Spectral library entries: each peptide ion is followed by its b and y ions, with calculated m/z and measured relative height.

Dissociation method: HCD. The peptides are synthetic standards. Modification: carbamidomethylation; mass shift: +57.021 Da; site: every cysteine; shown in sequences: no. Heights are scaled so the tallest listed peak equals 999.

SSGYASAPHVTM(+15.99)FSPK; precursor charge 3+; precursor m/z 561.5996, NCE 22
(175.071 280) (b2+);
(232.093 60) (b3+);
(244.166 30) (y2+);
(395.156 70) (b4+);
(466.193 40) (b5+);
(481.742 10) (y8++);
(530.268 150) (y9++);
(565.787 70) (y10++);
(609.303 310) (y11++);
(644.821 669) (y12++);
(726.349 260) (y6+);
(754.864 999) (y14++);
(798.380 100) (y15++);
(825.417 10) (y7+);
(1059.529 40) (y9+)

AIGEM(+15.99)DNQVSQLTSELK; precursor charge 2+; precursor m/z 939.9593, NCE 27
(147.113 90) (y1+);
(185.128 90) (b2+);
(242.150 60) (b3+);
(260.197 170) (y2+);
(371.193 80) (b4+);
(389.239 80) (y3+);
(476.271 330) (y4+);
(518.228 50) (b5+);
(577.319 400) (y5+);
(633.255 70) (b6+);
(690.403 260) (y6+);
(747.298 60) (b7+);
(754.867 90) (y13++);
(818.462 160) (y7+);
(819.388 20) (y14++);
(847.899 230) (y15++);
(875.356 110) (b8+);
(904.441 90) (y16++);
(905.494 999) (y8+);
(974.425 150) (b9+);
(1004.562 460) (y9+);
(1061.457 30) (b10+);
(1132.621 180) (y10+);
(1189.515 50) (b11+);
(1246.664 180) (y11+);
(1302.599 50) (b12+);
(1361.691 220) (y12+);
(1403.647 40) (b13+);
(1490.679 10) (b14+);
(1508.726 140) (y13+);
(1619.722 10) (b15+);
(1637.769 10) (y14+);
(1694.790 70) (y15+);
(1732.806 10) (b16+)

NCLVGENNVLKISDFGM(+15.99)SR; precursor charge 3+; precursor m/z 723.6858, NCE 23
(175.119 40) (y1+);
(262.151 30) (y2+);
(275.081 599) (b2+);
(388.165 559) (b3+);
(408.171 20) (y7++);
(409.186 30) (y3+);
(466.208 120) (y4+);
(487.233 290) (b4+);
(544.255 30) (b5+);
(613.276 180) (y5+);
(621.319 220) (b11++);
(677.861 60) (b12++);
(691.858 40) (y12++);
(721.377 40) (b13++);
(728.303 260) (y6+);
(748.880 90) (y13++);
(778.891 50) (b14++);
(787.340 30) (b7+);
(813.401 110) (y14++);
(815.335 609) (y7+);
(841.912 979) (y15++);
(891.446 999) (y16++);
(928.419 779) (y8+);
(947.988 699) (y17++);
(1241.631 40) (b11+)